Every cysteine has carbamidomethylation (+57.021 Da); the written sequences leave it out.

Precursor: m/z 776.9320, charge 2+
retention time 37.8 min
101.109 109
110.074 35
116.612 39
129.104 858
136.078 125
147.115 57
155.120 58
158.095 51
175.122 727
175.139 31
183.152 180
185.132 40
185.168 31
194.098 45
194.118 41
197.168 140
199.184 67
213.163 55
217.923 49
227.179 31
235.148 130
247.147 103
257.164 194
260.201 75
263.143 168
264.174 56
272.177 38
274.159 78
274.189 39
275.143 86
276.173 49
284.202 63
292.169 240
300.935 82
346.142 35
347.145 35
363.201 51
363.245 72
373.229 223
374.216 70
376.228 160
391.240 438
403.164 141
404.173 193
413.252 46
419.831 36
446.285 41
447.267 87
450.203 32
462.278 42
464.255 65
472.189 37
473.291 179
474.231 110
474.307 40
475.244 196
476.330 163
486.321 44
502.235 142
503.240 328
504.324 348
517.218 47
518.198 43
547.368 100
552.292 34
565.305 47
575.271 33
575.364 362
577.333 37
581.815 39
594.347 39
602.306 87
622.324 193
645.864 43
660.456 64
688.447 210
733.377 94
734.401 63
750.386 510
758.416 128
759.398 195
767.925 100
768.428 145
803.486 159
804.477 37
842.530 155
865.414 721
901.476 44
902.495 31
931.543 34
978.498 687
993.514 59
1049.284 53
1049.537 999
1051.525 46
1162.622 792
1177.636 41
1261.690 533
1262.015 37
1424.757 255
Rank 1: KYVLAIDQGTTSTR [0.99]
Modifications: none
Chemical formula: C67H113N19O23
Theoretical neutral mass: 1551.8257 Da
Precursor mass error: +15.3 ppm
Share of listed intensity explained: 64%
Bond coverage: 13 of 13
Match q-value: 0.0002
Order taken from the database: none
Peak labels: [(1049.537, "y10"), (1162.622, "y11"), (175.122, "y1"), (865.414, "y8"), (978.498, "y9"), (1261.690, "y12"), (750.386, "y7"), (391.240, "b3"), (575.364, "b5"), (504.324, "b4"), (1424.757, "y13"), (292.169, "b2"), (373.229, "b3-H2O"), (688.447, "b6"), (622.324, "y6"), (263.143, "YV internal"), (476.330, "a4"), (376.228, "YVL internal"), (768.428, "precursor-H2O^2+ M+1"), (235.148, "YV-CO internal"), (136.078, "imm(Y)"), (101.109, "a1"), (767.925, "precursor-H2O^2+"), (547.368, "a5"), (447.267, "YVLA internal"), (275.143, "b2-NH3"), (274.159, "b2-H2O"), (363.245, "a3"), (374.216, "b3-NH3"), (464.255, "y4"), (660.456, "a6"), (284.202, "VLA internal"), (264.174, "a2"), (213.163, "VL internal"), (363.201, "y3"), (158.095, "y1-NH3"), (276.173, "y2"), (565.305, "y5"), (185.132, "LA internal"), (581.815, "y11^2+"), (931.543, "b8"), (185.168, "VL-CO internal")]

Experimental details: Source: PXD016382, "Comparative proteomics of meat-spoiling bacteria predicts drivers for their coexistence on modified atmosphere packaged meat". Proteins were digested with trypsin. Acquisition details: instrument Q Exactive HF-X, fragmentation HCD.